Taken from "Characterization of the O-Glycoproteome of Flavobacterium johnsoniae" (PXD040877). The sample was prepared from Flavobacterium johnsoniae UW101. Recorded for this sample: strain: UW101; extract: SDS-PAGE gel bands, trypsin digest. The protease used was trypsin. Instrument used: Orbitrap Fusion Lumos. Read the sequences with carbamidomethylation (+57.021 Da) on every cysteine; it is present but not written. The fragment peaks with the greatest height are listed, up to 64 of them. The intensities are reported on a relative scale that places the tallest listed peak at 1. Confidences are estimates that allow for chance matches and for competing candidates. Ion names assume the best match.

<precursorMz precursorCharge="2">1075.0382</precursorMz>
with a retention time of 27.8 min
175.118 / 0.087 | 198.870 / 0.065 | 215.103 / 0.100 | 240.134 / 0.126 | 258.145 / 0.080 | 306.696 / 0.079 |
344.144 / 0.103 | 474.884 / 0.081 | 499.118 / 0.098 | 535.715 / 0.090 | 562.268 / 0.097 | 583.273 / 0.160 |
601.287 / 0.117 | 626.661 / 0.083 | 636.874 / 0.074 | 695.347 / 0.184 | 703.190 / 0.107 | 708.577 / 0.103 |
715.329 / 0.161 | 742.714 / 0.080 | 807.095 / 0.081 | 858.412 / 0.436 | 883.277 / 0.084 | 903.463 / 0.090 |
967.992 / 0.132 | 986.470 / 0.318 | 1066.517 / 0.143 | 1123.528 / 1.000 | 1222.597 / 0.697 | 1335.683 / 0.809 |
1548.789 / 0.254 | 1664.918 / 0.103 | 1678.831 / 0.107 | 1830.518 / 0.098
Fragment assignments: 175.118: y1; 695.347: y6; 858.412: y7; 986.470: y8; 1123.528: y9; 562.268: y9++; 1222.597: y10; 1335.683: y11; 1548.789: y13; 903.463: y15++; 967.992: y16++; 215.103: b2; 344.144: b3; 601.287: b5; 715.329: b6; 583.273: b5-H2O; 1066.517: parent-NH3++; 240.134: internal EK-H2O; 258.145: internal EK
Likeliest peptide: VDEKENVLVHQYGFQTSR
Estimated probability: 0.99
Chemical formula: C94H145N27O31; Calculated mass: 2148.0600 Da; Share of listed intensity explained: 79%; Protein match: Uncharacterized protein (Fjoh_2059, A5FI83); Protein positions: 2255-2272; Stretches of unproven order: V1-D2, K4-E5, G13-S17